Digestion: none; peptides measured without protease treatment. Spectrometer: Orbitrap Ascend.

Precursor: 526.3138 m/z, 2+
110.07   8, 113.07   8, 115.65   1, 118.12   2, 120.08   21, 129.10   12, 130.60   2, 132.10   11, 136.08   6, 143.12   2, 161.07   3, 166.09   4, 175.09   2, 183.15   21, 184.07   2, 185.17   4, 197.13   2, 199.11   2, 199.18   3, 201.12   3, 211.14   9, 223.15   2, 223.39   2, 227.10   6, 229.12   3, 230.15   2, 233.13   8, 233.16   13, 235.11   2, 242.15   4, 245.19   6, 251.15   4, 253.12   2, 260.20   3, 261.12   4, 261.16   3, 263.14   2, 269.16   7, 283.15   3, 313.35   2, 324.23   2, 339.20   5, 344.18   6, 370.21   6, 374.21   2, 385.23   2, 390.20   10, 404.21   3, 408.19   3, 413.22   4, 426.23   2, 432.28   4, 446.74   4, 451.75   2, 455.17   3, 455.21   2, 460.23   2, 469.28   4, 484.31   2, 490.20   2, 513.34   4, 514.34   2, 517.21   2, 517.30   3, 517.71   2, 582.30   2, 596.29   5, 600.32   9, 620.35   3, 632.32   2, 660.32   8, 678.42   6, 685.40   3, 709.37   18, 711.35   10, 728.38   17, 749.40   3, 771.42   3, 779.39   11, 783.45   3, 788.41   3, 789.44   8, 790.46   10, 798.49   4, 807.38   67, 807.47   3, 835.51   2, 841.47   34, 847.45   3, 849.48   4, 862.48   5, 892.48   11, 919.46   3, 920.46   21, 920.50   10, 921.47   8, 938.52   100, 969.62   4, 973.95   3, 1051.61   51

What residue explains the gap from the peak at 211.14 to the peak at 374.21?
Observed difference: 163.07. Matching residue: tyrosine (Y). Residue mass: 163.06.

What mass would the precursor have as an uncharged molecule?
A neutral mass of 1050.613 Da follows from (m/z − 1.00728) × 2.

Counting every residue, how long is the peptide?
Residue count: 9.

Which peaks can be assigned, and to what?
* 120.08 = F immonium
* 132.10 = y1+
* 136.08 = Y immonium
* 183.15 = a2+
* 211.14 = b2+
* 260.20 = y2+
* 374.21 = b3+
* 408.19 = internal PYF
* 432.28 = y4+
* 513.34 = y5-H2O+
* 620.35 = b5+
* 678.42 = y6+

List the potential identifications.
LPYFVATKL (prob. 99%)

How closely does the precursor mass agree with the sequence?
The m/z calculates to 526.3130, so the error is +1.6 ppm.

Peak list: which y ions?
y1, y2, y4 and y6.